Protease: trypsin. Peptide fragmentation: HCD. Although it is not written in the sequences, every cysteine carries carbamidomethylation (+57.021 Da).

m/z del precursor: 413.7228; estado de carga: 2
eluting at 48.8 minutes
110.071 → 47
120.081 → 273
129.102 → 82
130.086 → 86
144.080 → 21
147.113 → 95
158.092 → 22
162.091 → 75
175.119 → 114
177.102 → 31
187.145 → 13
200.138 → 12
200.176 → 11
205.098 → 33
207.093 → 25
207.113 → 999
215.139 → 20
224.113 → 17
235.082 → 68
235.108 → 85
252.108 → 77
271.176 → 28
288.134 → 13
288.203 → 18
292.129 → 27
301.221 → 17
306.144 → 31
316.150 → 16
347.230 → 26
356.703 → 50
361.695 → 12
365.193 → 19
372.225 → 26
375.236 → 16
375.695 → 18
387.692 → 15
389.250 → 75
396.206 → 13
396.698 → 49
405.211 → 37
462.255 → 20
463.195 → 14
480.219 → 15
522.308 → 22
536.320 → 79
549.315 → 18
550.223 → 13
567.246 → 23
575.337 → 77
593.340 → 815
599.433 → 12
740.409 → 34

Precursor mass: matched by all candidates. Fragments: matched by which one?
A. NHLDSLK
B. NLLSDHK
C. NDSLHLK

The answer is A.

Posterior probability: 99%
Assignments: 110.071 is Imm-H, 129.102 is y1-H2O+, 130.086 is y1-NH3+, 147.113 is y1+, 224.113 is a2+, 235.082 is b2-NH3+, 252.108 is b2+, 347.230 is y3+, 356.703 is y6++, 365.193 is b3+, 405.211 is precursor-NH3++, 462.255 is y4+, 463.195 is b4-NH3+, 480.219 is b4+, 550.223 is b5-NH3+, 567.246 is b5+, 575.337 is y5+